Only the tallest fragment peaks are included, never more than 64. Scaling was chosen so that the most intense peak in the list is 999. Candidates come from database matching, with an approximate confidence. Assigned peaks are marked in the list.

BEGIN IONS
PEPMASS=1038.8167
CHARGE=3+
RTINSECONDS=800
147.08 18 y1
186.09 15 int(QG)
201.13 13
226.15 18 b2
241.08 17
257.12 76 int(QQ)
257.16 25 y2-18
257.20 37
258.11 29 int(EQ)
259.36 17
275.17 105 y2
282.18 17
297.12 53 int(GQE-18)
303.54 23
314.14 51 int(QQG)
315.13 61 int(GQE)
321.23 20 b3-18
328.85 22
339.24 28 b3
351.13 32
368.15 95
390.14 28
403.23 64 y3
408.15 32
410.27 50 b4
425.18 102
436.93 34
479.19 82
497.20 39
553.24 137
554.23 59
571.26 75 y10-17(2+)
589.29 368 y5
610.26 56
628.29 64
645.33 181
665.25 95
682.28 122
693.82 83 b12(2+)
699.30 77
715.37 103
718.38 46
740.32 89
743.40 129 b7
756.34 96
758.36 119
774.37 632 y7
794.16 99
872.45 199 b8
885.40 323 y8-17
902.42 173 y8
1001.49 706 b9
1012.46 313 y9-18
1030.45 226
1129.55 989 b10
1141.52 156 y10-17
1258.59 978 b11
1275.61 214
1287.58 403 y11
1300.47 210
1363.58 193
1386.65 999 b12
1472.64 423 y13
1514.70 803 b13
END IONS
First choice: KPLAGFEEEQEQQQGQEQQQGQGEQKQ [0.99]
Modified residues: none
Molecular formula: C128H200N40O51
Precursor mass error: -0.1 ppm
Matched intensity: 75%
Backbone bonds with an ion: 18 of 26
Species: Chlamydomonas reinhardtii

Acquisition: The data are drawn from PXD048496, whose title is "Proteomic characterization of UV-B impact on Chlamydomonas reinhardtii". Species: Chlamydomonas reinhardtii. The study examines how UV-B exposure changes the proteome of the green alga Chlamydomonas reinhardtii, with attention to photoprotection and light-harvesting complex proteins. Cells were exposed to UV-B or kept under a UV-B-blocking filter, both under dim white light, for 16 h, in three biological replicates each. The sample: material: cells, membrane-enriched pellet; treatment: control (UV-B blocked); time: 16 h; medium: High Salt Medium. The protease here was trypsin. MS used: Q Exactive HF.